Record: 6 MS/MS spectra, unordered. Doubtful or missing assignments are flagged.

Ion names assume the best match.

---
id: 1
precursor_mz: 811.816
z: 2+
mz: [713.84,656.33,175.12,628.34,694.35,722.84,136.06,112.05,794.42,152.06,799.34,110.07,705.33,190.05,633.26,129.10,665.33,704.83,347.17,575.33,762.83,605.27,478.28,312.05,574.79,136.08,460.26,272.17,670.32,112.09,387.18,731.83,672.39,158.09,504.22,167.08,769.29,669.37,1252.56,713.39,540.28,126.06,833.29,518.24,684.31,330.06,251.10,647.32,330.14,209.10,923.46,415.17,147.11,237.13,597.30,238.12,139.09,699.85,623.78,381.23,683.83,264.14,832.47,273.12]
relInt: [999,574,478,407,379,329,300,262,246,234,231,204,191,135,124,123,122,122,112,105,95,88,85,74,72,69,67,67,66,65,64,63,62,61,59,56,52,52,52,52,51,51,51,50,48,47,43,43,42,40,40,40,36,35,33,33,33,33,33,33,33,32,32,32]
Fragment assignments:
| m/z | ion |
|---|---|
| 112.09 | immonium R-NH3 |
| 136.08 | immonium Y |
| 158.09 | y1-NH3 |
| 175.12 | y1 |
| 251.10 | a2 |
| 273.12 | y2-NH3 |
| 330.14 | y3-NH3 |
| 347.17 | y3 |
| 460.26 | y4 |
| 504.22 | b4-H3PO4 |
| 540.28 | y10-H3PO4^2+ |
| 623.78 | y11-H3PO4^2+ |
| 628.34 | y6 |
| 633.26 | b5-H3PO4 |
| 705.33 | y12-H3PO4^2+ |
| 762.83 | prec-H3PO4^2+ |
| 794.42 | y8-H3PO4 |
| 923.46 | y9-H3PO4 |
Candidates, best first:
  DYS(+79.97)REPS(+79.97)PALGDR [high]
Intensity explained: 28%
Measured neutral mass: 1621.617 Da

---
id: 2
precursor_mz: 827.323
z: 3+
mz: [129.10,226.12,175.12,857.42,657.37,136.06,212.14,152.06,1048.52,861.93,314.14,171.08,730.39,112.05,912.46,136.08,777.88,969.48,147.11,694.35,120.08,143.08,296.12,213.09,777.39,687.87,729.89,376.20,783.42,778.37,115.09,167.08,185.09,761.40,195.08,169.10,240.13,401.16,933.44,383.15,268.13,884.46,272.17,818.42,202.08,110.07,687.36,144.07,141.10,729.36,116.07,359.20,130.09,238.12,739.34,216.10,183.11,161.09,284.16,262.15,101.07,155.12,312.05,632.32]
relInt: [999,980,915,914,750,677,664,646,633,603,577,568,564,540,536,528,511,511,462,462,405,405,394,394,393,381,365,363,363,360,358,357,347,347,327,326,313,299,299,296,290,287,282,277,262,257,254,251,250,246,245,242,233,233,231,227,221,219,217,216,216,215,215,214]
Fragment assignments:
| m/z | ion |
|---|---|
| 175.12 | y1 |
| 183.11 | b2-NH3 |
| 262.15 | y2 |
| 376.20 | y3 |
| 657.37 | y6 |
| 783.42 | y8-H3PO4 |
| 884.46 | y9-H3PO4 |
Candidates, best first:
  KADDDDNEMSIS(+79.97)PTGS(+79.97)PAINSR [low]
  KADDDDNEMS(+79.97)ISPTGS(+79.97)PAINSR [very low]
These differ only in where the modification sits.
Measured neutral mass: 2478.947 Da

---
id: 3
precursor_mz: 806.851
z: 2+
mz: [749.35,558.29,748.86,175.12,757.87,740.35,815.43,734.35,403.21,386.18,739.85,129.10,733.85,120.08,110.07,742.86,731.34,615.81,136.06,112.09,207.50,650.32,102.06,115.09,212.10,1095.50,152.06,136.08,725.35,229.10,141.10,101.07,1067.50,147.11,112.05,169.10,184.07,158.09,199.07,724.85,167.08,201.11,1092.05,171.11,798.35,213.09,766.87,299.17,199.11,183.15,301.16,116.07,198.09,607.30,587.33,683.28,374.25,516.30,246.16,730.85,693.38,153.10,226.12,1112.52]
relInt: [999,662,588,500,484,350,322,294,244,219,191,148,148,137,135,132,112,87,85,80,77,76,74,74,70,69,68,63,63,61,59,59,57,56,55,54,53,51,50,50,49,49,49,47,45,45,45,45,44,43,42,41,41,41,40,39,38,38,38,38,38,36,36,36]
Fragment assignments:
| m/z | ion |
|---|---|
| 101.07 | a1 |
| 112.09 | immonium R-NH3 |
| 158.09 | y1-NH3 |
| 175.12 | y1 |
| 198.09 | b2-H2O |
| 199.07 | b2-NH3 |
| 301.16 | int(SGR) |
| 386.18 | y3-NH3 |
| 403.21 | y3 |
| 516.30 | y4 |
| 558.29 | y10^2+ |
| 587.33 | y5 |
| 607.30 | y11-NH3^2+ |
| 615.81 | y11^2+ |
| 650.32 | y12-H3PO4^2+ |
| 757.87 | prec-H3PO4^2+ |
| 815.43 | y7 |
| 1112.52 | b11-H3PO4 |
Candidates, best first:
  QSS(+79.97)DSGRPMAIPMR [fairly high]
Intensity explained: 38%
Measured neutral mass: 1611.687 Da

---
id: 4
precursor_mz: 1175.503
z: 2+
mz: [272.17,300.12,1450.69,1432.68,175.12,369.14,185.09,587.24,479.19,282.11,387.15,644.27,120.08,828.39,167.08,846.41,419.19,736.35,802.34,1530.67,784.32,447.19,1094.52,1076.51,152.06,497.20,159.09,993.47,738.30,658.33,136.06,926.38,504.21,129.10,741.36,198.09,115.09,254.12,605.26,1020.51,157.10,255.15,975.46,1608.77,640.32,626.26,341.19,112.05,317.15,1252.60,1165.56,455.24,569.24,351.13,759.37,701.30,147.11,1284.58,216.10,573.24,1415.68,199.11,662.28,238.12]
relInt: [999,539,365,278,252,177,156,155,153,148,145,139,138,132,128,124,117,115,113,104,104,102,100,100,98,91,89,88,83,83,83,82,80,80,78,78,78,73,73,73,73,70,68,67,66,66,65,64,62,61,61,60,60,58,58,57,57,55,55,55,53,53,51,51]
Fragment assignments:
| m/z | ion |
|---|---|
| 120.08 | immonium F |
| 157.10 | int(SP-CO) |
| 167.08 | int(SP-H2O) |
| 175.12 | y1 |
| 185.09 | int(SP) |
| 198.09 | b3-H2O |
| 199.11 | int(PT) |
| 216.10 | b3 |
| 255.15 | y2-NH3 |
| 272.17 | y2 |
| 282.11 | int(PSD-H2O) |
| 300.12 | int(PSD) |
| 341.19 | y3-H2O |
| 387.15 | int(SPSD) |
| 447.19 | int(PSDF) |
| 455.24 | y4-H2O |
| 497.20 | b6-H2O |
| 504.21 | int(PSDFG) |
| 640.32 | y6-H2O |
| 644.27 | b7-H2O |
| 658.33 | y6 |
| 662.28 | b7 |
| 701.30 | b8-H2O |
| 741.36 | y7-H2O |
| 759.37 | y7 |
| 802.34 | b9-H3PO4 |
| 828.39 | y8-H2O |
| 846.41 | y8 |
| 975.46 | y9-H2O |
| 993.47 | y9 |
| 1076.51 | y10-H2O |
| 1094.52 | y10 |
| 1165.56 | y11 |
| 1252.60 | y12 |
| 1432.68 | y14-H2O |
| 1450.69 | y14 |
Candidates, best first:
  GASPSDFGT(+79.97)PTSATFSTGQNSPR [low]
  GASPS(+79.97)DFGTPTSATFSTGQNSPR [very low]
  GAS(+79.97)PSDFGTPTSATFSTGQNSPR [very low]
These differ only in where the modification sits.
Measured neutral mass: 2348.991 Da

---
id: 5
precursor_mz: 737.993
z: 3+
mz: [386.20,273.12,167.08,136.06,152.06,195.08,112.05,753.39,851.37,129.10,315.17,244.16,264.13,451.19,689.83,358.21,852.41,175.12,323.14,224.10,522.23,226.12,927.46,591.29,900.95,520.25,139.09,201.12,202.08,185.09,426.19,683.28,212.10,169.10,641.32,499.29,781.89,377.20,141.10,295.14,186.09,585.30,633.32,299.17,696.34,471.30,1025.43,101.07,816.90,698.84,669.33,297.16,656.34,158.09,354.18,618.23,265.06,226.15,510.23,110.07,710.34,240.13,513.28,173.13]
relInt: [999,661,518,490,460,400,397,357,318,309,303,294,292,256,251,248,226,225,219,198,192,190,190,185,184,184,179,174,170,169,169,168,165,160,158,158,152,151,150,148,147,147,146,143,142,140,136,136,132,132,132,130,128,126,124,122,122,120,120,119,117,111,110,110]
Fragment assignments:
| m/z | ion |
|---|---|
| 101.07 | immonium Q |
| 129.10 | y1-H2O |
| 173.13 | a2 |
| 201.12 | b2 |
| 226.12 | int(PAG) |
| 226.15 | y2-H2O |
| 244.16 | y2 |
| 273.12 | int(SNA) |
| 297.16 | b3-H2O |
| 299.17 | int(NAI) |
| 315.17 | b3 |
| 354.18 | int(PQQ) |
| 358.21 | a4 |
| 377.20 | y8-H3PO4^2+ |
| 386.20 | b4 |
| 426.19 | y8^2+ |
| 471.30 | a5 |
| 499.29 | b5 |
| 585.30 | y6-H3PO4 |
| 618.23 | int(PS(+79.97)PQQ) |
| 656.34 | y7-H3PO4 |
| 683.28 | y6 |
| 753.39 | y8-H3PO4 |
| 851.37 | y8 |
| 927.46 | y10-H3PO4 |
| 1025.43 | y10 |
Candidates, best first:
  ISNAIPS(+79.97)PQQASSPAGSQS(+79.97)PK [medium]
  ISNAIPS(+79.97)PQQASSPAGS(+79.97)QSPK [very low]
These differ only in where the modification sits.
Measured neutral mass: 2210.957 Da

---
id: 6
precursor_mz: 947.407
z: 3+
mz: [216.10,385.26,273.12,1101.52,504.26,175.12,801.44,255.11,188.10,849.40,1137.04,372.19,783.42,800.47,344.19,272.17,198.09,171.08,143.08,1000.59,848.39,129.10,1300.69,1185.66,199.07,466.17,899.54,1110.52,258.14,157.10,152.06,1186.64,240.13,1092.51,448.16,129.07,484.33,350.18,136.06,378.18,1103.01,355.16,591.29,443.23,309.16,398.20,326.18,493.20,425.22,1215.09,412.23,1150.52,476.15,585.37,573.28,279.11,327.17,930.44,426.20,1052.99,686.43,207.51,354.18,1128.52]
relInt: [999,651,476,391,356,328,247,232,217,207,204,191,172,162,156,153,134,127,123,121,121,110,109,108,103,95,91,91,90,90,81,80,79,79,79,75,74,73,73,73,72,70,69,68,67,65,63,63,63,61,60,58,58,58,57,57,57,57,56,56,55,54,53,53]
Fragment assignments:
| m/z | ion |
|---|---|
| 129.10 | int(GV-CO) |
| 143.08 | int(AA) |
| 157.10 | int(GV) |
| 175.12 | y1 |
| 188.10 | a2 |
| 198.09 | b2-H2O |
| 199.07 | b2-NH3 |
| 216.10 | b2 |
| 240.13 | int(TGV-H2O) |
| 255.11 | b3-H2O |
| 258.14 | int(TGV) |
| 273.12 | b3 |
| 344.19 | a4 |
| 354.18 | b4-H2O |
| 355.16 | b4-NH3 |
| 372.19 | b4 |
| 425.22 | b5-H2O |
| 426.20 | b5-NH3 |
| 443.23 | b5 |
| 504.26 | y4 |
| 573.28 | y5-H3PO4 |
| 783.42 | y7-H3PO4 |
Candidates, best first:
  NTGVAPSSASQYSRDEAAS(+79.97)PLS(+79.97)PTMR [very low]
  NTGVAPSSASQYS(+79.97)RDEAAS(+79.97)PLSPTMR [very low]
  NTGVAPSSASQY(+79.97)SRDEAAS(+79.97)PLSPTMR [very low]
  NTGVAPS(+79.97)SASQYSRDEAAS(+79.97)PLSPTMR [very low]
These differ only in where the modification sits.
Measured neutral mass: 2839.199 Da

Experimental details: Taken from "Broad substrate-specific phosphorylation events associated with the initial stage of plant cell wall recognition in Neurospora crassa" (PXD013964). This sample is of Neurospora crassa origin. Sample details: strain: FGSC 2489; genotype: wild type; medium: Vogel's salts, pre-grown on 2% sucrose; treatment: D-galacturonic acid + L-rhamnose; dose: 1 mM each; time: 2 minute; extract: IMAC phosphopeptide enrichment. Proteins were proteolysed with trypsin. The instrument was Q Exactive.